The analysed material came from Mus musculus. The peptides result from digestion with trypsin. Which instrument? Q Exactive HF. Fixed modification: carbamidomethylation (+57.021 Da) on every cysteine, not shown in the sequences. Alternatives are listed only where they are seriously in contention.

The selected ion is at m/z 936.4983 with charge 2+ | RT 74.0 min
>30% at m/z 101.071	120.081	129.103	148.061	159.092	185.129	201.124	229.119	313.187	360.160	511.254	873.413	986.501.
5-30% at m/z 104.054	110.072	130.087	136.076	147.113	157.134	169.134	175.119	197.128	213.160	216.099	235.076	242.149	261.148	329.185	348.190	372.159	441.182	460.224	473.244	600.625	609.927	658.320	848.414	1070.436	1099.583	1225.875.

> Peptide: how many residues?
It has 16 residues.

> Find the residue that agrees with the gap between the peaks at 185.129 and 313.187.
Peak-to-peak difference 128.058; matches glutamine (Q), residue mass 128.059.

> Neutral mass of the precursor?
Multiplying (m/z − 1.00728) by 2 gives a neutral mass of 1870.982 Da.

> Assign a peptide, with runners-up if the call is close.
IAQLM(ox)SLIINTFYSNK
Confidence: secure

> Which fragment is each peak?
101.071  Q immonium
313.187  b3
120.081  F immonium
511.254  y4
129.103  y1-H2O
185.129  b2
986.501  y8
873.413  y7
658.320  y5
136.076  Y immonium
1099.583  y9
348.190  y3
130.087  y1-NH3
147.113  y1
157.134  a2
329.185  internal INT
104.054  M immonium
460.224  internal AQLM(ox)

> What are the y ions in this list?
y1, y3, y4, y5, y7, y8 and y9.